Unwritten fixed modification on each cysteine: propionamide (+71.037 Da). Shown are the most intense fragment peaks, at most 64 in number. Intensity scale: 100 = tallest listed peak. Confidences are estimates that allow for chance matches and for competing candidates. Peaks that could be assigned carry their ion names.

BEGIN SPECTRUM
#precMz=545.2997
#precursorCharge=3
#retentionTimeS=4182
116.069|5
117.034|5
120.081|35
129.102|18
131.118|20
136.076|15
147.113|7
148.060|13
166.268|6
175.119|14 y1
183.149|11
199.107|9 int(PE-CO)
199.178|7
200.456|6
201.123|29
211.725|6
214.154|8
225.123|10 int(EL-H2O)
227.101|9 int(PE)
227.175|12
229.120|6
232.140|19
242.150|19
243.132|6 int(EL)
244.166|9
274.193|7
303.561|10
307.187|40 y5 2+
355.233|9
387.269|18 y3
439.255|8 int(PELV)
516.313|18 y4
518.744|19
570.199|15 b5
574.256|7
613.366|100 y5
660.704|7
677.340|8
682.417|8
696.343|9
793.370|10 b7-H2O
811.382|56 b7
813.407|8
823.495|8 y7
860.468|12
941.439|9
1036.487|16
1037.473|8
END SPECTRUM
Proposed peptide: (pyro)-QAEEEKLPLPELVR, 99%
Modifications: cyclisation to pyroglutamate on the N-terminus
Molecular formula: C73H120N18O24
Mass error: +3.0 ppm
Bonds covered: 6 of 13
Measured neutral mass: 1632.877 Da
Order not fixed by the main ion series: Q1-E5, K6-L7, P8-L9, L12-V13

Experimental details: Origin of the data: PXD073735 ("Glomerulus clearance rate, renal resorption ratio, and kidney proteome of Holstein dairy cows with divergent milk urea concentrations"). Sampled organism(s): Bos taurus. The protein sample was treated with trypsin for digestion. Measured on Q Exactive HF.